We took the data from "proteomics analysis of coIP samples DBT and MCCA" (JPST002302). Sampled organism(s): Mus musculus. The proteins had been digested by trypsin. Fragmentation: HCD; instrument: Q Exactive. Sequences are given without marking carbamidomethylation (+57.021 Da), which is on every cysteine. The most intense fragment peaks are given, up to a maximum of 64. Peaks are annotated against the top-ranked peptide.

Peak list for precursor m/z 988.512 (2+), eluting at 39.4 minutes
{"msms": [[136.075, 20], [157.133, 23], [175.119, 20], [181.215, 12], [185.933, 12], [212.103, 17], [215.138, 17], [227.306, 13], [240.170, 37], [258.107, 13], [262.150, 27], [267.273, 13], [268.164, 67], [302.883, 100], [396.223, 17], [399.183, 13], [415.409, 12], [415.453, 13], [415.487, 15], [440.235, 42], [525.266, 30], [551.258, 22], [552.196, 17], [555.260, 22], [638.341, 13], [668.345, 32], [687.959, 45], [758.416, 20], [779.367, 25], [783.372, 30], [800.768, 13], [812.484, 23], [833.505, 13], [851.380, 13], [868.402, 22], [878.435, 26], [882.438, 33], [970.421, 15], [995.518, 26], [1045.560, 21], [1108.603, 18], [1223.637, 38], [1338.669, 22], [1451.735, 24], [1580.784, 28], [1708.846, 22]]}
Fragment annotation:
| m/z | ion |
|---|---|
| 175.119 | y1 |
| 440.235 | y3 |
| 555.260 | y4 |
| 668.345 | y5 |
| 783.372 | y6 |
| 882.438 | y7 |
| 995.518 | y8 |
| 1108.603 | y9 |
| 1223.637 | y10 |
| 1338.669 | y11 |
| 1451.735 | y12 |
| 1580.784 | y13 |
| 1708.846 | y14 |
| 268.164 | b2 |
| 396.223 | b3 |
| 525.266 | b4 |
| 638.341 | b5 |
| 868.402 | b7 |
| 851.380 | b7-NH3 |
| 240.170 | a2 |
| 258.107 | internal QE |
Peptide: [+26.0157]-LQQELDDLLVDLDHQR
Confidence: strong, 85%
Other candidates: something unlisted (very weak, 15%)
Modified residues: an acetaldehyde adduct on the N-terminus | Calculated mass: 1975.0011 Da | Share of listed intensity explained: 51% | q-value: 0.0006 | From protein: Myosin-9 (Myh9, Q8VDD5) | Precursor neutral mass: 1975.009 Da